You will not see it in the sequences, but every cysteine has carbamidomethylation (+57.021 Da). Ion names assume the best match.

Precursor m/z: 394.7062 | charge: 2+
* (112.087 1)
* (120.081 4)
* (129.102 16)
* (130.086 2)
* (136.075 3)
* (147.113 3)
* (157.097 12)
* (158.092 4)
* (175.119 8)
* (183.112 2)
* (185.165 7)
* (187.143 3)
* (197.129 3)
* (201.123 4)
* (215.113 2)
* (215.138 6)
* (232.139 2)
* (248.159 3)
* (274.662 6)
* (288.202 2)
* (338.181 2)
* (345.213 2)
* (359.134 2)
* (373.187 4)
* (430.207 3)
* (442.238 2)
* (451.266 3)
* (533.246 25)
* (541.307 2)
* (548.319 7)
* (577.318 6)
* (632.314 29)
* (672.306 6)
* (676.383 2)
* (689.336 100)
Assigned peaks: 175.119: y1, 232.139: y2, 533.246: y5, 632.314: y6, 689.336: y7, 157.097: b2, 158.092: y1-NH3, 215.113: y2-NH3, 672.306: y7-NH3, 129.102: a2, 359.134: int. N[Ammonia-loss]GFG, 112.087: imm. R-NH3, 120.081: imm. F
Peptide: VGVN[Ammonia-loss]GFGR (favoured)
Precursor neutral mass: 787.398 Da

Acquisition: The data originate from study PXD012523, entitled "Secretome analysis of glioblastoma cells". Derived from Homo sapiens. Experimental condition: strain: LN308 glioblastoma cell line; material: conditioned medium (secretome); medium: serum-free DMEM; extract: ethanol-precipitated proteins, tryptic digest. Digestion: trypsin. The instrument in this experiment was Q Exactive; ions were fragmented by HCD.